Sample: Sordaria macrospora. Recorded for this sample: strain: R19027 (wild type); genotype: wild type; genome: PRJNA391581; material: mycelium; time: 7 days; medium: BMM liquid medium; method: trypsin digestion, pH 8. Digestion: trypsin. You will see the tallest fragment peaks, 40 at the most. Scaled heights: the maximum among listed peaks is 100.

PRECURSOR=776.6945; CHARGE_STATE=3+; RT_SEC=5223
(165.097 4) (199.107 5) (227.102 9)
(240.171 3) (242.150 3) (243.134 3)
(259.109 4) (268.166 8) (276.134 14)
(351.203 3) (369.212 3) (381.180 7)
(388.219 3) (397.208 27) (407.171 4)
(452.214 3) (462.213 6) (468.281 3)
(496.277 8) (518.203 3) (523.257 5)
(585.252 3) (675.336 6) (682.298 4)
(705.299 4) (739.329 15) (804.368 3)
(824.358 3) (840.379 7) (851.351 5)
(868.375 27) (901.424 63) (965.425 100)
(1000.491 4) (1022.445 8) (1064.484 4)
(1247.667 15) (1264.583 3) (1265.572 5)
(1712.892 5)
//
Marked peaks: 199.11 -> int. PE-CO, 227.10 -> int. PE, 243.13 -> int. LE, 259.11 -> b2-NH3, 268.17 -> int. PGL, 276.13 -> b2, 381.18 -> y3, 388.22 -> y4-CH4SO, 397.21 -> int. PGLE, 407.17 -> int. WYG, 452.21 -> y4, 462.21 -> b3, 496.28 -> int. PGLEV, 523.26 -> y5, 585.25 -> int. PESEAA, 682.30 -> b5, 739.33 -> y7, 804.37 -> y8-CH4SO, 840.38 -> a6, 851.35 -> b6-NH3, 868.38 -> b6, 901.42 -> y9-CH4SO, 965.43 -> b7, 1000.49 -> y10-CH4SO, 1022.45 -> b8, 1064.48 -> y10, 1264.58 -> b10
Best hit: FQWYGWPGLEVPESEAASM[+15.9949]K - 99%
Chemical formula: C108H150N24O32S
Error: +2.1 ppm
Backbone bonds with an ion: 11 of 19
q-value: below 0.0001
Protein: Trehalose-6-phosphate synthase (SMACR_06043, A0A8S8ZHB7)
Protein positions: 56-75
Protein's organism: Sordaria macrospora
Neutral mass: 2327.062 Da